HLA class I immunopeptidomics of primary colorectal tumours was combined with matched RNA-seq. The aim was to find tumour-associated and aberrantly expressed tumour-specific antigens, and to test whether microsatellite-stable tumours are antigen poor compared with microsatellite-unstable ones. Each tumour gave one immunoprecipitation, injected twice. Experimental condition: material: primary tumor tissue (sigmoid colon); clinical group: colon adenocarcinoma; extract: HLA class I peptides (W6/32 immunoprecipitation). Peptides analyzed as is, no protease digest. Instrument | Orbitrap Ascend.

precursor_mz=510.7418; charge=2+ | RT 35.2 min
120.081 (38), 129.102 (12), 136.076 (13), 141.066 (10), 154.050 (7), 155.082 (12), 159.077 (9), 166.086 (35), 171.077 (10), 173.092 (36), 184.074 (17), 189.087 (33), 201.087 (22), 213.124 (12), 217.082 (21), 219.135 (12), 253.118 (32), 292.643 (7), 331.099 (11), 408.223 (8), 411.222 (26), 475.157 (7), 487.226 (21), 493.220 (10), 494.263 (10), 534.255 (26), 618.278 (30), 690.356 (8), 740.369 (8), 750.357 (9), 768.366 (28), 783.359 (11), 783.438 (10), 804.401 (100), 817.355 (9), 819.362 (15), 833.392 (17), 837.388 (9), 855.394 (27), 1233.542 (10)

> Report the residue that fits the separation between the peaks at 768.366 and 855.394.
Between the peaks lies a gap of 87.028, matching serine (S), for which the residue mass is 87.032.

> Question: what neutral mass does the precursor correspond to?
Using (m/z − 1.00728) × 2, the mass is 1019.469 Da.

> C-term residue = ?
Phenylalanine, written F.

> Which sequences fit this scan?
1. SENRPPSSF [0.99]

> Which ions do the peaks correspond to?
120.081 imm. F, 166.086 y1, 189.087 a2, 217.082 b2, 253.118 y2, 292.643 b5^2, 487.226 b4, 534.255 y5, 690.356 y6, 740.369 a7, 750.357 b7-H2O, 768.366 b7, 804.401 y7, 837.388 b8-H2O, 855.394 b8

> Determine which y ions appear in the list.
y1, y2, y5, y6 and y7.

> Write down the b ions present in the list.
b2, b4, b5, b7 and b8.